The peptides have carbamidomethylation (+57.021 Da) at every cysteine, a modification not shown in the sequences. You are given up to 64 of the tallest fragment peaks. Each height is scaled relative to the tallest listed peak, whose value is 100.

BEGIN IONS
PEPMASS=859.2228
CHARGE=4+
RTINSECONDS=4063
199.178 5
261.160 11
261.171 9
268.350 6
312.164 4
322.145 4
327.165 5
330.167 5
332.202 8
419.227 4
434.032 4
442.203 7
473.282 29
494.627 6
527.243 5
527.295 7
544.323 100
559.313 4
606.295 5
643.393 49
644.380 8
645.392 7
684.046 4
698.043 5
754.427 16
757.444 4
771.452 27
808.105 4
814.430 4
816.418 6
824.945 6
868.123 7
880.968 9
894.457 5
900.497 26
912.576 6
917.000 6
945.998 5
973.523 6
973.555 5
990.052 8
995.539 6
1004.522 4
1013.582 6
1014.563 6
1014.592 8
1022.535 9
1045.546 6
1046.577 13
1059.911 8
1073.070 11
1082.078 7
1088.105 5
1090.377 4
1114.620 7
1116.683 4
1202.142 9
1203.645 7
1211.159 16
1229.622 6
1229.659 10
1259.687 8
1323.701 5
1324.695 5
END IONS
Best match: FIALSDKEGKLLRNYTQNIDTLEQVAGIQR [probable]
Error: +7.4 ppm
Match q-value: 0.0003
Protein: NAD-dependent protein deacetylase sirtuin-1 (SIRT1, Q96EB6)
Protein positions: 329-358
Species: Homo sapiens
Observed mass: 3432.862 Da
Residues whose order the peaks leave open: F1-I2, L4-N18, G27-R30
Marked peaks:
mz,ion
261.160,b2
330.167,int(IDT)
332.202,b3
473.282,y4
527.295,y5-NH3
544.323,y5
643.393,y6
698.043,b18 3+
754.427,y7-NH3
757.444,b7-H2O
771.452,y7
900.497,y8
917.000,b16-NH3 2+
1013.582,y9
1014.592,y9 iso1
1046.577,b18 2+
1114.620,y10
1202.142,b21-H2O 2+
1211.159,b21 2+
1229.659,y11
1323.701,b23-NH3 2+

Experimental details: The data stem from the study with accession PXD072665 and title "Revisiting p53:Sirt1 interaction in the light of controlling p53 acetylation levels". The sample was taken from Homo sapiens. Sample conditions: material: recombinant Sirt1; treatment: DSBU cross-linking; extract: AspN and trypsin digest. Proteolysis was carried out with trypsin.